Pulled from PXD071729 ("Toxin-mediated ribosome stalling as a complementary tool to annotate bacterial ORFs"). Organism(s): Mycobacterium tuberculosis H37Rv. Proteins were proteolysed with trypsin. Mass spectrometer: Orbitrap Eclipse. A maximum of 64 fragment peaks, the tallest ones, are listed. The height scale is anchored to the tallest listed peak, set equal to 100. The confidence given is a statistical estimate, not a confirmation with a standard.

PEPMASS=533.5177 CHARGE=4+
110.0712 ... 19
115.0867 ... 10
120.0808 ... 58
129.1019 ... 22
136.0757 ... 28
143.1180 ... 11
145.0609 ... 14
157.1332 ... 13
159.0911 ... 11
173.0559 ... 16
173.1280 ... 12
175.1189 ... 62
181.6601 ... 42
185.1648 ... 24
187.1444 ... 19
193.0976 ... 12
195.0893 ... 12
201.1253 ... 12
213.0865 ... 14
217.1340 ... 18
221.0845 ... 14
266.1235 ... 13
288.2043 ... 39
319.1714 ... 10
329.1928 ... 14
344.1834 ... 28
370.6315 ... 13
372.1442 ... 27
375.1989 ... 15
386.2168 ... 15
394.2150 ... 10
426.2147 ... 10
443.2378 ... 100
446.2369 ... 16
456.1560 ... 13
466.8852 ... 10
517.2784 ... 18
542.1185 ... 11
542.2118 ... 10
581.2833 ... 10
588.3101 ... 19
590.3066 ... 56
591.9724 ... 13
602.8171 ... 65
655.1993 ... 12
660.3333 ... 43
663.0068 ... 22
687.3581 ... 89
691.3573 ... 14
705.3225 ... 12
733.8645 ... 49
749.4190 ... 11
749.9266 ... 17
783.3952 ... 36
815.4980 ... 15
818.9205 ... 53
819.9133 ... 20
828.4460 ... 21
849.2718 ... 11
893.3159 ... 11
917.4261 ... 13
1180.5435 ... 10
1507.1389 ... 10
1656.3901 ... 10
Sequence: GSGVGHAVFDGYRPWAGEIR (prob. 0.99)
Molecular formula: C96H139N29O27; Theoretical neutral mass: 2130.0395 Da; Precursor mass error: +1.0 ppm; Explained intensity: 38%; Bond coverage: 10 of 19; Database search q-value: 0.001; Source protein: Large ribosomal subunit assembly factor BipA (typA, O06563); Protein's organism: Mycobacterium tuberculosis; Neutral mass: 2130.042 Da
Peak labels:
y(1) 175.12
y(2) 288.20
y(7) 828.45
y(10)²⁺ 602.82
y(11)²⁺ 660.33
y(12)²⁺ 733.86
y(13)²⁺ 783.40
y(14)²⁺ 818.92
y(15)³⁺ 591.97
y(18)³⁺ 663.01
b(2) 145.06
GHA internal 266.12
immonium H 110.07
immonium F 120.08
immonium Y 136.08
immonium W 159.09